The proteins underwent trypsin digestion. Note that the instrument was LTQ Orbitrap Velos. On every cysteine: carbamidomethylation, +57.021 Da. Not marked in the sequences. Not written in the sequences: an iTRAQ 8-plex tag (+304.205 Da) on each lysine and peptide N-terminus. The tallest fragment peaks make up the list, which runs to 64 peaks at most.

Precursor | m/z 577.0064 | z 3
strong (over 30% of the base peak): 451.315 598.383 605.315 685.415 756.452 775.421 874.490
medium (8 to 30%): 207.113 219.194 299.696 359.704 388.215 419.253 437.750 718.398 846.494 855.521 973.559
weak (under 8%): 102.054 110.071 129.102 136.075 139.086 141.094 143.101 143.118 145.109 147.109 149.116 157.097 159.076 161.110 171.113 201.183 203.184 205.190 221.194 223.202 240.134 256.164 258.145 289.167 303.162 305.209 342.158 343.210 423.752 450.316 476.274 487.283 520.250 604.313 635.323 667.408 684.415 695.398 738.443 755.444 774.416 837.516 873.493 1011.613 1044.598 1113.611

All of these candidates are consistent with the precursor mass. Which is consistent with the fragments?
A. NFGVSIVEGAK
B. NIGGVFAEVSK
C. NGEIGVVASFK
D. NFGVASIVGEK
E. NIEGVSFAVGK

C = NGEIGVVASFK. Number of matched b and y ions: 2 for A, 2 for B, 16 for C, 2 for D and 4 for E.

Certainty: very strong
Peak annotations: 102.054 -> immonium E, 129.102 -> int. GV-CO, 143.118 -> int. IG-CO, 157.097 -> int. GV, 159.076 -> int. AS, 171.113 -> int. IG, 240.134 -> int. VAS-H2O, 256.164 -> int. GVV, 258.145 -> int. VAS, 299.696 -> y2++, 305.209 -> cleaved tag, 343.210 -> y3++, 419.253 -> b1, 451.315 -> y1, 476.274 -> b2, 598.383 -> y2, 605.315 -> b3, 667.408 -> y3-H2O, 685.415 -> y3, 718.398 -> b4, 738.443 -> y4-H2O, 756.452 -> y4, 775.421 -> b5, 837.516 -> y5-H2O, 846.494 -> a6, 855.521 -> y5, 874.490 -> b6, 973.559 -> b7, 1011.613 -> y7, 1044.598 -> b8, 1113.611 -> b9-H2O